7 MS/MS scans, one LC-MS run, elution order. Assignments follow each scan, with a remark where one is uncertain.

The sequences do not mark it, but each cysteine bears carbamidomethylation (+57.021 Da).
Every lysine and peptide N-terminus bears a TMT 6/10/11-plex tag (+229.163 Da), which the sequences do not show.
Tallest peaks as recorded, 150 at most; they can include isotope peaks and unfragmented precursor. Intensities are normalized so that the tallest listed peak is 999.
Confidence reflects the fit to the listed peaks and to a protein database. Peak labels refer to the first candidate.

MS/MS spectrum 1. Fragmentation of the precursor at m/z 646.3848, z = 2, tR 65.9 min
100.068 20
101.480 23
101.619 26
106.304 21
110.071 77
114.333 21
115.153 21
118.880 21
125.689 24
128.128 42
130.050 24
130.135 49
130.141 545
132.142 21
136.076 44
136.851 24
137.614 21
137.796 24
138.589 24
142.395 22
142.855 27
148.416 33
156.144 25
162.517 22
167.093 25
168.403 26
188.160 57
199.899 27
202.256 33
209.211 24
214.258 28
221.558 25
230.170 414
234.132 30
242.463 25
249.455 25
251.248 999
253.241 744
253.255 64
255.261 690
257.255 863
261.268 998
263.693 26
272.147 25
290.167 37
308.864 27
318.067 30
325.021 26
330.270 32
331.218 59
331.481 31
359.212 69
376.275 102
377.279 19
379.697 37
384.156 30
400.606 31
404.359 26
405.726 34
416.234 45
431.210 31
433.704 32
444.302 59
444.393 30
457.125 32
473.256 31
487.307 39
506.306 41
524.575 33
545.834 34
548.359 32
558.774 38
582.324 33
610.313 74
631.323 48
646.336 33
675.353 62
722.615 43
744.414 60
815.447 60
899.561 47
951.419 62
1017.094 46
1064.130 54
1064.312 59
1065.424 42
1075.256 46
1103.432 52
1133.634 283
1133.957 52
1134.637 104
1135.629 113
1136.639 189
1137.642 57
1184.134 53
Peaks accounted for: y1 at 376.275; y3 at 548.359; b1 at 359.212; b2 at 416.234; b4 at 631.323; b5 at 744.414; b6 at 815.447; a1 at 331.218; tag ion at 230.170; tag reporter at 128.128; tag reporter at 130.135; tag reporter at 130.141; y1 iso1 at 377.279
Peptide: EGTNLATK
Match probability: 50%
Not ruled out: none in contention
Observed mass: 1290.755 Da

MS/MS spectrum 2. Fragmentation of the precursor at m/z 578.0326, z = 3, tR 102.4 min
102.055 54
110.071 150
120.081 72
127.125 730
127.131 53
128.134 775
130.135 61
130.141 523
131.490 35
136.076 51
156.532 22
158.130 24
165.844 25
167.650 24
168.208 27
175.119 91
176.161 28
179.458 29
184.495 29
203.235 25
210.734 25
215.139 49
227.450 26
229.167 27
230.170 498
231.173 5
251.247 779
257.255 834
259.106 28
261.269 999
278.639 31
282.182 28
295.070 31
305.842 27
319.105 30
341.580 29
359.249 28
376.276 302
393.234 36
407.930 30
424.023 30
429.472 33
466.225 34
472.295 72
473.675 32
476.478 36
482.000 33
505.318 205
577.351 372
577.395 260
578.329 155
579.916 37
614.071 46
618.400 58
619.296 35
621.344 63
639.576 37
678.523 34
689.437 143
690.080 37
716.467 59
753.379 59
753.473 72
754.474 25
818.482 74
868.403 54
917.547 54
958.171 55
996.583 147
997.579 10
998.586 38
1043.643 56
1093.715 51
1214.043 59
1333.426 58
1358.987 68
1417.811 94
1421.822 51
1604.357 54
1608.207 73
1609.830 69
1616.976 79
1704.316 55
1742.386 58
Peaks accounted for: y1 at 376.276; y2 at 505.318; y3 at 618.400; y4 at 689.437; y5 at 818.482; y6 at 917.547; b2 at 716.467; b5 at 1043.643; y1-NH3 at 359.249; imm(E) at 102.055; tag ion at 230.170; tag reporter at 127.125; tag reporter at 127.131; tag reporter at 128.134; tag reporter at 130.135; tag reporter at 130.141; tag ion iso1 at 231.173
Peptide: KEVVEAIEK
Match probability: 90%
Not ruled out: none in contention
Observed mass: 1731.076 Da | Residues the ladder does not order: K1-E2

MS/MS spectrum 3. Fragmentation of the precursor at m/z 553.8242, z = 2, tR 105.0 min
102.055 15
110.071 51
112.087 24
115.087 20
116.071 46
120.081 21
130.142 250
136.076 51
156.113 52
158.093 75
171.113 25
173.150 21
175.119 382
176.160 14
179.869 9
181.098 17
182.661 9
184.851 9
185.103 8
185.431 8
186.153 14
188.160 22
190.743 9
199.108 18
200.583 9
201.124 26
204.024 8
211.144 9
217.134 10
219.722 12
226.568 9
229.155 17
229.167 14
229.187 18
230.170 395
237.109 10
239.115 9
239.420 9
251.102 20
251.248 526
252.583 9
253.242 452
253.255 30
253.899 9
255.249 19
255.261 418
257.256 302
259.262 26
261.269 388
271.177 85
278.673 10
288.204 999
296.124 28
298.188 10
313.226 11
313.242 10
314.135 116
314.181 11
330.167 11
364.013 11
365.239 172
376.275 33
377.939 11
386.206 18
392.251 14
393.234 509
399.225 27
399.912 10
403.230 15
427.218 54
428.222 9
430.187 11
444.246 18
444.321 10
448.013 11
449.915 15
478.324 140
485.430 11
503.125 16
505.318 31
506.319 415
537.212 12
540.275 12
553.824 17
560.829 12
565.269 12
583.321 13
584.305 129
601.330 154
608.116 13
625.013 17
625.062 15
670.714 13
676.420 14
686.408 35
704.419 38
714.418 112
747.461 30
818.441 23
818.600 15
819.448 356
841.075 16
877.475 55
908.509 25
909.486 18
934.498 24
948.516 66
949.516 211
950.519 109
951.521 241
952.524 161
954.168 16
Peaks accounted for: y1 at 175.119; y2 at 288.204; y3 at 403.230; y5 at 601.330; y6 at 714.418; b1 at 393.234; b2 at 506.319; b4 at 704.419; b5 at 819.448; y1-NH3 at 158.093; y2-NH3 at 271.177; y3-NH3 at 386.206; y5-H2O at 583.321; y5-NH3 at 584.305; b4-H2O at 686.408; a1 at 365.239; a2 at 478.324; a4 at 676.420; prec++ at 553.824; int PT-CO at 171.113; int PT-H2O at 181.098; int PT at 199.108; int IP at 211.144; int PTD-H2O at 296.124; int PTD at 314.135; int TDL at 330.167; int IPTD at 427.218; imm(R-NH3) at 112.087; imm(Y) at 136.076; tag ion at 230.170; tag reporter at 130.142; int IPTD iso1 at 428.222
Peptide: YIPTDLR
Match probability: 40%
Not ruled out: YLPTDIR, 15%
Observed mass: 1105.634 Da

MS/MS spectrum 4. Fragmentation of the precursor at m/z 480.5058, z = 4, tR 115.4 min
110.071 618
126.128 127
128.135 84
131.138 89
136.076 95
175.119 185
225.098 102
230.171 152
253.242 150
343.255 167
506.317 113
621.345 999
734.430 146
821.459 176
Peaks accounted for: y1 at 175.119; b1 at 343.255; b2 at 506.317; b3 at 621.345; b4 at 734.430; b5 at 821.459; int SH at 225.098; imm(H) at 110.071; imm(Y) at 136.076; tag ion at 230.171; tag reporter at 126.128; tag reporter at 128.135; tag reporter at 131.138
Peptide: LYDLSHAEMDAIRR
Match probability: 90%
Not ruled out: none in contention
Observed mass: 1917.994 Da | Residues the ladder does not order: H6-R13

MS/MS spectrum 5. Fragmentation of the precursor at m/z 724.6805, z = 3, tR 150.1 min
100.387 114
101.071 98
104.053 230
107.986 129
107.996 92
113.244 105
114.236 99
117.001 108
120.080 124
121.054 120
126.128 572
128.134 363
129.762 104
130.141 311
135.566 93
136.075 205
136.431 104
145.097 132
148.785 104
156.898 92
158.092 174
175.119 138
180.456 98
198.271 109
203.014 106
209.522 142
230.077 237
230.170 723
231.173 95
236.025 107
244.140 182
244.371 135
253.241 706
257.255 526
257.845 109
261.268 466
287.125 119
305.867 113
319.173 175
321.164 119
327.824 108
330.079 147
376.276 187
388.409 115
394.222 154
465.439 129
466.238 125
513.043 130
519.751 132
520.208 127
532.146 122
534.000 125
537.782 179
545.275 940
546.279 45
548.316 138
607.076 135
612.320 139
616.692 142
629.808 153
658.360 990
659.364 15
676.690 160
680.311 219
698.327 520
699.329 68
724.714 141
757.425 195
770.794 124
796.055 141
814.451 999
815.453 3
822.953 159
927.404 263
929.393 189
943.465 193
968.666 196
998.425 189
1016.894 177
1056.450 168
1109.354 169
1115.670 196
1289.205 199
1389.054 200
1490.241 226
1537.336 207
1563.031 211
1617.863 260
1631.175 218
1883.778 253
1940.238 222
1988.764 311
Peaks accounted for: y1 at 175.119; y3 at 319.173; y4 at 466.238; y6 at 698.327; y9 at 927.404; y10 at 998.425; b3 at 545.275; b4 at 658.360; b5 at 757.425; b6 at 814.451; y1-NH3 at 158.092; y2-H2O at 244.140; y6-H2O at 680.311; int GGD at 230.077; imm(M) at 104.053; imm(F) at 120.080; tag ion at 230.170; tag reporter at 126.128; tag reporter at 128.134; tag reporter at 130.141; tag ion iso1 at 231.173; b3 iso1 at 546.279; b4 iso1 at 659.364; y6 iso1 at 699.329; b6 iso1 at 815.453
Peptide: DAEIVGMGATAGGDTMFGSR
Match probability: 99%
Not ruled out: none in contention
Observed mass: 2171.020 Da | Residues the ladder does not order: D1-E3, M7-T10, G12-D14, T15-M16, G18-S19

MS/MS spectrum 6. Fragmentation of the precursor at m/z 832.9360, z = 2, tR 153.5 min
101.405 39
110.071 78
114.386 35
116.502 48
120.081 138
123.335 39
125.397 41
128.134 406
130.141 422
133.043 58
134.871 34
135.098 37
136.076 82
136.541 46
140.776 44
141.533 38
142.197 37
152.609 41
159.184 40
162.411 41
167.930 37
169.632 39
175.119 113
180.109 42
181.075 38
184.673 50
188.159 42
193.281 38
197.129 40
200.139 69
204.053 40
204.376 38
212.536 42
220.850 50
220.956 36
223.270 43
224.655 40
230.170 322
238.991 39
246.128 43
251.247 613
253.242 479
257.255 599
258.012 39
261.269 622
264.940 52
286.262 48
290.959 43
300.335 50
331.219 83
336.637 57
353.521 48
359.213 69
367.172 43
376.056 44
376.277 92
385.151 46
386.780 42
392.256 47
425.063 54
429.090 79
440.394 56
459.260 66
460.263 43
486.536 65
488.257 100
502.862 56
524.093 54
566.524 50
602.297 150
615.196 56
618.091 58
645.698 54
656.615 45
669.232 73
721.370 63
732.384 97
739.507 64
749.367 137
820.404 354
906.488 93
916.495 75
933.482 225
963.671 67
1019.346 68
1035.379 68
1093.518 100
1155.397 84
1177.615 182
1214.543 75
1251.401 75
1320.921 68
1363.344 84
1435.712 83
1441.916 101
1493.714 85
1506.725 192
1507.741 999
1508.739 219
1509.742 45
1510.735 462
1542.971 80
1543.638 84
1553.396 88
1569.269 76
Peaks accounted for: y1 at 175.119; y6 at 732.384; y8 at 916.495; y10 at 1177.615; b1 at 359.213; b2 at 488.257; b3 at 602.297; b4 at 749.367; b5 at 820.404; b6 at 933.482; b7 at 1093.518; a1 at 331.219; a4 at 721.370; imm(F) at 120.081; imm(C(cam)) at 133.043; tag ion at 230.170; tag reporter at 128.134; tag reporter at 130.141
Peptide: EENFAICLNLGR
Match probability: 90%
Not ruled out: none in contention
Observed mass: 1663.857 Da | Residues the ladder does not order: L8-G11

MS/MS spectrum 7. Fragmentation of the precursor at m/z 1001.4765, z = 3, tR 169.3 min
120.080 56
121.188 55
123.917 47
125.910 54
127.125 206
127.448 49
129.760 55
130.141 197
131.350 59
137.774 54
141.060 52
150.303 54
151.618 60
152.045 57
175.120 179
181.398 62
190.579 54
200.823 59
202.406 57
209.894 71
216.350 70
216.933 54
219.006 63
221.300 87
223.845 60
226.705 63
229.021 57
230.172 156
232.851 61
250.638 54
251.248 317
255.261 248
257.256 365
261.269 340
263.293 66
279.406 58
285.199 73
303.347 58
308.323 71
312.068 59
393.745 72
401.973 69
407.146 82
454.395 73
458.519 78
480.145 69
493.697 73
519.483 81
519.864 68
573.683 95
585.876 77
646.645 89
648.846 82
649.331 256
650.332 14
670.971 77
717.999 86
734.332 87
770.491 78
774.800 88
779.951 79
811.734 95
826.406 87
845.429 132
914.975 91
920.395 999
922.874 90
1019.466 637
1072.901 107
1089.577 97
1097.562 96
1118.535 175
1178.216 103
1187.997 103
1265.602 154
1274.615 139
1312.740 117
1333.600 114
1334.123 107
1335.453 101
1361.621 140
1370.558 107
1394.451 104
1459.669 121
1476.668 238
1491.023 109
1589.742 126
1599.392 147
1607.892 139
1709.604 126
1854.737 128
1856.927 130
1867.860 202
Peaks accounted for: y1 at 175.120; y5 at 649.331; y9 at 1089.577; b5 at 734.332; b7 at 920.395; b8 at 1019.466; b9 at 1118.535; b10 at 1265.602; y7-NH3 at 845.429; y11-NH3 at 1274.615; y13-NH3 at 1476.668; y14-NH3 at 1589.742; y16-NH3 at 1867.860; imm(F) at 120.080; tag ion at 230.172; tag reporter at 127.125; tag reporter at 130.141; y5 iso1 at 650.332
Peptide: ACSGEADVVFMLDSSDNIGRPTFER
Match probability: 90%
Not ruled out: none in contention
Observed mass: 3001.408 Da | Residues the ladder does not order: A1-E5, A6-D7, M11-D16, N17-R20, P21-E24

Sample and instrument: The sample under study is from Mytilus galloprovincialis. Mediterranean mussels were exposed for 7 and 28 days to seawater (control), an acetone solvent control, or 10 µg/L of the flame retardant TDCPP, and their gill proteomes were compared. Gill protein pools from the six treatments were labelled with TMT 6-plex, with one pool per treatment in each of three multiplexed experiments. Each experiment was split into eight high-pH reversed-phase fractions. Sample conditions: run type: fraction series; material: gills; mixed conditions: control, solvent control (acetone) and TDCPP 10 µg/L at 7 and 28 days; extract: high pH reversed-phase peptide fraction; fraction: fraction 4. The peptides come from proteins digested with trypsin. Measured on LTQ Orbitrap Elite.